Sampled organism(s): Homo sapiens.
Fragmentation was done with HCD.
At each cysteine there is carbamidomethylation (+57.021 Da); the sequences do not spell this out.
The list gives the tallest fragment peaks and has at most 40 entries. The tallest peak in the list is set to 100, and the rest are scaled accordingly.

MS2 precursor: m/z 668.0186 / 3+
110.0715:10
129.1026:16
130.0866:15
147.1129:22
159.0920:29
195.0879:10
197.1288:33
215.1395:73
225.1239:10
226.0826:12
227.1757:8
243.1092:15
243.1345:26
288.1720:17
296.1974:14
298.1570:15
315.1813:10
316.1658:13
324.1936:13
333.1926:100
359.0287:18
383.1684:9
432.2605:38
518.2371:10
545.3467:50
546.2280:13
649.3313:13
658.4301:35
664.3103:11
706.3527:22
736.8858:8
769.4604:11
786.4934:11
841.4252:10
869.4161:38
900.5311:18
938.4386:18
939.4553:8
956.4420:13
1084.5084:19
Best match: ELVSTHGYSQNQILVWK (0.99)
Mods: none; Molecular formula: C91H140N24O27; Theoretical neutral mass: 2001.0320 Da; Precursor error: +1.0 ppm; Bond coverage: 9 of 16; From protein: Fizzy-related protein homolog (FZR1, Q9UM11); Protein positions: 413-429; Taxon: Homo sapiens; Measured neutral mass: 2001.034 Da; Order not shown by the fragments: E1-L2, V3-T5, H6-Q10
Fragment assignments: 333.19 = y2; 215.14 = a2; 545.35 = y4; 869.42 = b8-H2O; 432.26 = y3; 658.43 = y5; 159.09 = imm(W); 243.13 = b2; 147.11 = y1; 706.35 = b7-H2O; 1084.51 = b10-H2O; 900.53 = y7; 129.10 = y1-H2O; 130.09 = y1-NH3; 243.11 = internal-QN; 956.44 = b9-H2O; 649.33 = b6-H2O; 316.17 = y2-NH3; 324.19 = b3-H2O; 769.46 = y6-NH3; 786.49 = y6; 110.07 = imm(H); 225.12 = b2-H2O; 315.18 = y2-H2O; 195.09 = internal-HG; 383.17 = internal-STHG; 227.18 = internal-IL; 736.89 = y12^2